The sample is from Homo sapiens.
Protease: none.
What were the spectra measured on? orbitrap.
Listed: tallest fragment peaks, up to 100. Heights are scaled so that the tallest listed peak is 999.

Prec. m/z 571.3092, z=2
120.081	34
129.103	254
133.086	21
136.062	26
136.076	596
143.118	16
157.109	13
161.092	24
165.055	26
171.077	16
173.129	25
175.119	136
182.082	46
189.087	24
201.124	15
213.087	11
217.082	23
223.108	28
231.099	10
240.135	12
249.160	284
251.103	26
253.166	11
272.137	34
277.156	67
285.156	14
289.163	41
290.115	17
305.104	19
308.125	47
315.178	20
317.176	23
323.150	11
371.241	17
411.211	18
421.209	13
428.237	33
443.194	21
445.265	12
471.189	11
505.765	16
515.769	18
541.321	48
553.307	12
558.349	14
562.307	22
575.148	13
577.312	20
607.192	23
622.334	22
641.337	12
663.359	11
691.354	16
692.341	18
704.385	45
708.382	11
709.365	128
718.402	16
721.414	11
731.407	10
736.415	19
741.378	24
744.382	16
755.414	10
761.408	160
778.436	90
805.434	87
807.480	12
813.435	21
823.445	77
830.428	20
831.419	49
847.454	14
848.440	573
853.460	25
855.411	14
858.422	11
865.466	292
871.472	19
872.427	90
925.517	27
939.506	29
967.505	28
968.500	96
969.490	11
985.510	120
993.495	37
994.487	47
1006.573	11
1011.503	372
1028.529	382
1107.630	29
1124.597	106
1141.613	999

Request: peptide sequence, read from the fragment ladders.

Charge 2+ and m/z 571.3092 put the neutral mass of the precursor at 1140.604 Da.

y ions in order from the C-terminus, measured from water plus a proton (19.018):
y1 175.119: +156.101 = R
y2 289.163: +114.044 = N
y3 445.265: +156.102 = R
y4 558.349: +113.084 = L/I
y5 721.414: +163.065 = Y
y6 778.436: +57.022 = G
y7 865.466: +87.030 = S
y8 1028.529: +163.063 = Y
Difference between MH+ and the last y ion: 113.08 = L/I

b series, N-terminal residue first, counted from a proton (1.007):
b2 277.156: +276.149 = a gap (could be L/I + Y, in either order)
b4 421.209: +144.053 = a gap (could be G + S, in either order)
b ion 853.460: +432.251 = an unassigned stretch
b ion 967.505: +114.045 = N
The last b ion falls 156.10 short of MH+ minus water, which corresponds to R

Sequence matched: IYSGYIRNR (theoretical mass 1140.604 Da). Caveat: nothing in these steps tells L from I.

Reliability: 99%
Identified fragments:
175.119,y1
289.163,y2
445.265,y3
558.349,y4
721.414,y5
778.436,y6
865.466,y7
1028.529,y8
277.156,b2
421.209,b4
853.460,b7
967.505,b8
157.109,y1-18
272.137,y2-17
428.237,y3-17
541.321,y4-17
704.385,y5-17
761.408,y6-17
847.454,y7-18
848.440,y7-17
1011.503,y8-17
505.765,y8-18(2+)
249.160,a2
939.506,a8
562.307,prec-18(2+)
1141.613,prec
223.108,internal YS-28
251.103,internal YS
290.115,internal YSG-18
308.125,internal YSG
471.189,internal YSGY
136.076,Y immonium